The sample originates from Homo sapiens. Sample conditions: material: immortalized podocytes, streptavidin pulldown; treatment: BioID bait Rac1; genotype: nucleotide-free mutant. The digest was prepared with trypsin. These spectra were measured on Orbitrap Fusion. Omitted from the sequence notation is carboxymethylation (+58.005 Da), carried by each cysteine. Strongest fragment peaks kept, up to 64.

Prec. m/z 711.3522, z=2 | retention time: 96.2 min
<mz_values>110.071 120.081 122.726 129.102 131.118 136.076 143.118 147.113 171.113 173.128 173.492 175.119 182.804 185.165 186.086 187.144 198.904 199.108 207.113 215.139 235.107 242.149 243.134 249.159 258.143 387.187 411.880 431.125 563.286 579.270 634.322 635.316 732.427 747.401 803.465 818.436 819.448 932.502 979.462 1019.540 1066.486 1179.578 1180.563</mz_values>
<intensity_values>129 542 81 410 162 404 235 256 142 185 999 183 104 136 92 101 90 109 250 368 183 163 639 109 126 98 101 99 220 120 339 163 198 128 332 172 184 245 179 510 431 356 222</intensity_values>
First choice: IEISCALATEASR
Certainty: 0.99
Calculated mass: 1420.6868 Da
Mass error: +2.1 ppm
Matched intensity: 29%
Measured neutral mass: 1420.690 Da
Labelled peaks:
- 175.119: y1
- 563.286: y5
- 634.322: y6
- 747.401: y7
- 818.436: y8
- 979.462: y9
- 1066.486: y10
- 1179.578: y11
- 243.134: b2
- 215.139: a2